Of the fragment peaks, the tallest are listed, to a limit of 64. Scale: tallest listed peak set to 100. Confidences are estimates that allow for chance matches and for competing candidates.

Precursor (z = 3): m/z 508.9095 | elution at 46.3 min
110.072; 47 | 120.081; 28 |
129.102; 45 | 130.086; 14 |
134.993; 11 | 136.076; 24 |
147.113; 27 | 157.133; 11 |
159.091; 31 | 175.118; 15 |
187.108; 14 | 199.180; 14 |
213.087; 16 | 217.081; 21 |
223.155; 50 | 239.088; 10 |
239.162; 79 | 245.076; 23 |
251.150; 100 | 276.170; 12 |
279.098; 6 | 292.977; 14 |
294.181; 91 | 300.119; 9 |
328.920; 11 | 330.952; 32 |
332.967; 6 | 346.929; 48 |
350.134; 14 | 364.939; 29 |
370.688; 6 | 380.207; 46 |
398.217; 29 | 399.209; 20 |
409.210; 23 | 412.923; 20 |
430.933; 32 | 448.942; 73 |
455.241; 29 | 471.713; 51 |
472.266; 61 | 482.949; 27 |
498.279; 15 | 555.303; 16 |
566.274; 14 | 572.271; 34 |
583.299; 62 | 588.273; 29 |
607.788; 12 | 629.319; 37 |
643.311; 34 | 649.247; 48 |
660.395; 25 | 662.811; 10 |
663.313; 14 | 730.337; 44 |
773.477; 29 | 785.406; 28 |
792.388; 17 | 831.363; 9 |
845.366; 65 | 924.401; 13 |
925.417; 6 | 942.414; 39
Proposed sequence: HLFGQPN[Deamidated]SAYDFK
Conf.: 99%
Close rivals: n/a
Precursor mass error: +1.4 ppm | Cleavages seen: 11 of 12 | Protein: Structural maintenance of chromosomes protein 2 (SMC2, O95347) | Location: 946-958 | Taxon: Homo sapiens | Observed mass: 1523.707 Da
Ion assignments: b(2) = 251.150, y(2) = 294.181, y(7) = 845.366, b(5) = 583.299, y(8)²⁺ = 471.713, a(2) = 223.155, int(PN[Deamidated]SAYD) = 649.247, imm(H) = 110.072, b(3)-H2O = 380.207, y(1)-H2O = 129.102, y(6) = 730.337, y(8) = 942.414, y(5) = 643.311, y(4) = 572.271, b(4) = 455.241, b(3) = 398.217, imm(F) = 120.081, y(1) = 147.113, imm(Y) = 136.076, y(3) = 409.210, a(5) = 555.303, int(PN[Deamidated]) = 213.087, b(5)-NH3 = 566.274, y(1)-NH3 = 130.086, int(AYD) = 350.134, y(8)-H2O = 924.401, y(2)-H2O = 276.170, int(PN[Deamidated]S) = 300.119, int(YD) = 279.098

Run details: This one is from Homo sapiens. The proteins underwent trypsin digestion. Fragmented using HCD.